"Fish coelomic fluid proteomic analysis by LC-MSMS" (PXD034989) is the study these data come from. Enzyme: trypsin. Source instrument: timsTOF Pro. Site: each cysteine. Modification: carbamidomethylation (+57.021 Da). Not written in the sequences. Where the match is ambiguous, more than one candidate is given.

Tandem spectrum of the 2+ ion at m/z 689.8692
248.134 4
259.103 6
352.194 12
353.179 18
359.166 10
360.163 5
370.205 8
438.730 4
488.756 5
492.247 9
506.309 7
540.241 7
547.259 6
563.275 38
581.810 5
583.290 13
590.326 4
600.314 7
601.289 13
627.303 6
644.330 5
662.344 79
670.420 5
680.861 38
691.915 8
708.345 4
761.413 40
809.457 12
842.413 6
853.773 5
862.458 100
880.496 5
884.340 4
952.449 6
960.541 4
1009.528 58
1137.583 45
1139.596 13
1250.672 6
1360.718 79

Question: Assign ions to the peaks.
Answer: y4 (492.247), y5 +A (563.275), y6 +V (662.344), y7 +V (761.413), y8 +T (862.458), y9 +F (1009.528), y10 +Q (1137.583), y11 +I (1250.672), b3 +QIQ (370.205), y6-H2O (644.330), b3-H2O (352.194), b3-NH3 (353.179), b5-H2O (600.314), b5-NH3 (601.289), parent-H2O²⁺ (680.861)

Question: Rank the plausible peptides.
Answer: QIQFTVVATSER (0.99)

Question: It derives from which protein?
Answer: Vitellogenin (vtg1, Q92093, Oncorhynchus mykiss), residues 1325 to 1336 (not unique: other genes encoding it, 44).

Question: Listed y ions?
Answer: y4, y5, y6, y7, y8, y9, y10 and y11.

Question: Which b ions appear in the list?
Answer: b3.